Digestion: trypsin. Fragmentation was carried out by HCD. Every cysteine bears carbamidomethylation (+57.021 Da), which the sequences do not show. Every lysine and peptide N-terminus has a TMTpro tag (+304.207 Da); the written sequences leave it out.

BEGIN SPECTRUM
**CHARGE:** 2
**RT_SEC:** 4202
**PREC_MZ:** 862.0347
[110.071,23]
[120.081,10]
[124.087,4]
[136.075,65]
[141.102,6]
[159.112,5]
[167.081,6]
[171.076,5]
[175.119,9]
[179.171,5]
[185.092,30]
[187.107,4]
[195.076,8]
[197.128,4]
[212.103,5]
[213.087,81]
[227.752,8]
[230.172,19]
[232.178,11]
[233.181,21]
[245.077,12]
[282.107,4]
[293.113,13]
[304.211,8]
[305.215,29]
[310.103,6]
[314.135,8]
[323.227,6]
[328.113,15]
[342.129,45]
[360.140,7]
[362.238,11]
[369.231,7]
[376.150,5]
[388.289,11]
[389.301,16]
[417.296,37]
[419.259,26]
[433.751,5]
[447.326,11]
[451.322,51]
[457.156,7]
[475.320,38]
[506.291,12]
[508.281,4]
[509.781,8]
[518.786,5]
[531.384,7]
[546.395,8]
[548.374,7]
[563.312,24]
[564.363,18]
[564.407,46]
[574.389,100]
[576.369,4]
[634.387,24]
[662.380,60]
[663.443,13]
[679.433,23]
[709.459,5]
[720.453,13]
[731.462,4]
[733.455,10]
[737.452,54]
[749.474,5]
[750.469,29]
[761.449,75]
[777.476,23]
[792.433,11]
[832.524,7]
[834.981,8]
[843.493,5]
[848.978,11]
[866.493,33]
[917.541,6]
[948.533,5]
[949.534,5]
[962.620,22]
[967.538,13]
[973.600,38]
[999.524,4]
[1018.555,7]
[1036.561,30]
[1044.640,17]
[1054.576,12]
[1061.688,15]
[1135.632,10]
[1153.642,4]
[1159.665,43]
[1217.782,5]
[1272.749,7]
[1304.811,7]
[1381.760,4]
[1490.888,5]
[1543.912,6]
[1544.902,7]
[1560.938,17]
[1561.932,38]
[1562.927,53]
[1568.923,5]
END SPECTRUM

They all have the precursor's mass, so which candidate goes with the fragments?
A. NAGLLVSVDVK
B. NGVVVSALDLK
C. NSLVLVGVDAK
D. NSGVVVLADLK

Best fit: D
Count of matched b and y ions: 4 for A, 8 for B, 6 for C and 17 for D.

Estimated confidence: confident, 99%
Peaks accounted for: 451.322 y1 +K | 564.407 y2 +L | 679.433 y3 +D | 750.469 y4 +A | 962.620 y6 +VL | 1061.688 y7 +V | 1217.782 y9 +GV | 1304.811 y10 +S | 419.259 b1 +N | 506.291 b2 +S | 563.312 b3 +G | 662.380 b4 +V | 761.449 b5 +V | 973.600 b7 +VL | 1044.640 b8 +A | 1159.665 b9 +D | 1272.749 b10 +L | 546.395 y2-H2O | 843.493 b6-NH3 | 634.387 a4 | 733.455 a5 | 305.215 cleaved tag